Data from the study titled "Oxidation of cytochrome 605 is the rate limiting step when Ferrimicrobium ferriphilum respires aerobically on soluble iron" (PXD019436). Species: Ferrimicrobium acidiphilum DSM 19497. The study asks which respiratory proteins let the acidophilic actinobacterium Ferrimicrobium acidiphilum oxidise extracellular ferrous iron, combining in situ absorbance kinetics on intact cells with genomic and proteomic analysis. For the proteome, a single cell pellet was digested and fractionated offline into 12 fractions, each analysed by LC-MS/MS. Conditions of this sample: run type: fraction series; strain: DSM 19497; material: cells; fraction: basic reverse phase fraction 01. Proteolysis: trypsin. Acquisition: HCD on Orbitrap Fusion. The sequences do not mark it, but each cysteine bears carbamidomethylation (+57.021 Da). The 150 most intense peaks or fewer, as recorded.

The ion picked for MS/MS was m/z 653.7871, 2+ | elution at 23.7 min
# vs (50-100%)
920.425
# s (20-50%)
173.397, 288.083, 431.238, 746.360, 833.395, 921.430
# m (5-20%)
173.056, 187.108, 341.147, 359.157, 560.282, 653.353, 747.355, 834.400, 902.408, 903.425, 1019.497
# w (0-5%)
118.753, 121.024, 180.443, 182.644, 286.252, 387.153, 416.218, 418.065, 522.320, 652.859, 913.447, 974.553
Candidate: GDDVSSWEGAQR
How sure: 99%
Runners-up: -
Mods: none
Calculated mass: 1305.5586 Da
Mass error: +0.8 ppm
Measured neutral mass: 1305.560 Da
Termini: one end was not made by the enzyme
Peak assignments:
* 431.24 = y4
* 560.28 = y5
* 746.36 = y6
* 833.40 = y7
* 920.43 = y8
* 1019.50 = y9
* 173.06 = b2
* 288.08 = b3
* 387.15 = b4
* 902.41 = y8-H2O
* 359.16 = a4
* 187.11 = int VS
* 834.40 = y7 M+1
* 921.43 = y8 M+1